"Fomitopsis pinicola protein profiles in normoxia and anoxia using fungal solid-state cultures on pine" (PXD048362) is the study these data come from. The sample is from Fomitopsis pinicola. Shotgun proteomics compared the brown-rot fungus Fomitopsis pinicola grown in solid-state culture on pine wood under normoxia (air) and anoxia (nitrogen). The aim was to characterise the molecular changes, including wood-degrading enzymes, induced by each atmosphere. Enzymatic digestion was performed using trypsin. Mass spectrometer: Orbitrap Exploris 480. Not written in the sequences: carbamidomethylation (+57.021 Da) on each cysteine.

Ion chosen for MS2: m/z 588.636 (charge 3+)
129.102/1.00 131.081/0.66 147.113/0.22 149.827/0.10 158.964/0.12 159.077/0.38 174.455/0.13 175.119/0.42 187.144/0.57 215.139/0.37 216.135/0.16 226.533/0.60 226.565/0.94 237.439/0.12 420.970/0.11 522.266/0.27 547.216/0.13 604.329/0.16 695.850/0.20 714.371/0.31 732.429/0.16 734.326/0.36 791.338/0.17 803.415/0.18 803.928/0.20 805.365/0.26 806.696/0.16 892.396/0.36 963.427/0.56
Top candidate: SASKCEQLQKELGASK [90%]
Molecular formula: C72H126N22O27S | Explained intensity: 35% | Cleavages seen: 6 of 15 | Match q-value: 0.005 | Protein match: NAD-binding protein (FOMPIDRAFT_160588, S8FYR4) | Position in protein: 62-77 | Neutral mass: 1762.886 Da
Peak labels:
y1 147.113
y6 604.329
y7 732.429
y12^2 695.850
y14^2 803.415
b2 159.077
b7 791.338
y1-H2O 129.102
y2-H2O 216.135
a2 131.081
Probable second peptide in the scan: TLASAGADGCVR, charge 2, m/z 589.29; its peaks: y1 175.119, b2 215.139, y7 734.326, y8 805.365, y9 892.396, y10 963.427